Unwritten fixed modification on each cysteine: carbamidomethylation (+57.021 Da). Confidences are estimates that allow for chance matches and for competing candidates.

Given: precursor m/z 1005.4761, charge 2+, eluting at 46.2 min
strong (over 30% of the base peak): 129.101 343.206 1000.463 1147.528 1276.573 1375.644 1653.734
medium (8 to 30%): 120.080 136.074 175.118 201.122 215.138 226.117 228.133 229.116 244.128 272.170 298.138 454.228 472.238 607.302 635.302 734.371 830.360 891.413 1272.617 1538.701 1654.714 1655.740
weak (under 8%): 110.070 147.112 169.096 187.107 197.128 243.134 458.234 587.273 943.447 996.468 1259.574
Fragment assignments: 175.118 y1 +R; 272.170 y2 +P; 343.206 y3 +A; 458.234 y4 +D; 587.273 y5 +E; 830.360 y7 +NE; 943.447 y8 +L; 1000.463 y9 +G; 1147.528 y10 +F; 1276.573 y11 +E; 1375.644 y12 +V; 1538.701 y13 +Y; 1653.734 y14 +D; 891.413 y15^2+ +K; 229.116 b2 +DL; 472.238 b4 +KD; 635.302 b5 +Y; 734.371 b6 +V; 454.228 b4-H2O; 201.122 a2; 607.302 a5; 996.468 p-H2O^2+; 169.096 internal AP; 228.133 internal LN; 244.128 internal KD; 120.080 imm. F; 136.074 imm. Y
Match: DLKDYVEFGLNEEDAPR
Certainty: 99%
Close rivals: none
Modifications: none | Cleavages seen: 14 of 16 | Neutral mass: 2008.938 Da | Peptide ends: one end was not made by the enzyme | Order taken from the database: D1-L2, N11-E12

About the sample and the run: Peptides were generated by digestion with trypsin. The mass spectrometer used was Orbitrap Exploris 480, with HCD as the fragmentation method.